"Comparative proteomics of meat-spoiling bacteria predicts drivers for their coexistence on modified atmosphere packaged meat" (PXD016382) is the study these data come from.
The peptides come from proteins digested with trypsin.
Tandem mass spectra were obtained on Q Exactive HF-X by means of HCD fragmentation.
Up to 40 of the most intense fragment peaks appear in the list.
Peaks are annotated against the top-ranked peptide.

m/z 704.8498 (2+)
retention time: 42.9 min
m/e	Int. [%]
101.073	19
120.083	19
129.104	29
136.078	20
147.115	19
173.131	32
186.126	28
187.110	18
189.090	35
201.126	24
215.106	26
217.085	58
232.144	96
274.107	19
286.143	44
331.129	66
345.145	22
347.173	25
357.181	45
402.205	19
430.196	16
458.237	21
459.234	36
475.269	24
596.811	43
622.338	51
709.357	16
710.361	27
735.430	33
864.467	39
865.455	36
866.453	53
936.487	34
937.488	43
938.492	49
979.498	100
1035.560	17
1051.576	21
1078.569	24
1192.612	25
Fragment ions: y2 +GR 232.144, y3 +D 347.173, y4 +K 475.269, y5 +F 622.338, y6 +L 735.430, y7 +E 864.467, y8 +D 979.498, y9 +V 1078.569, y10 +N 1192.612, y10++ 596.811, b2 +SE 217.085, b3 +N 331.129, b4 +V 430.196, y4-NH3 458.237, a2 189.090, a4 402.205, F immonium 120.083
Possible peptides:
  SENVDELFKDGR | 0.99
Mods: none
Formula: C59H93N17O23
Matched intensity: 51%
Protein match: Anaerobic ribonucleoside-triphosphate reductase (nrdD, A0A291BWD3)
Protein positions: 385-396
Order taken from the database: S1-E2, G11-R12
Probable co-eluting peptide: DVAALAGVSTSTASR [z=2] - b2 215.106, b3 286.143, b4 357.181, y7 709.357, y9 865.455, y10 936.487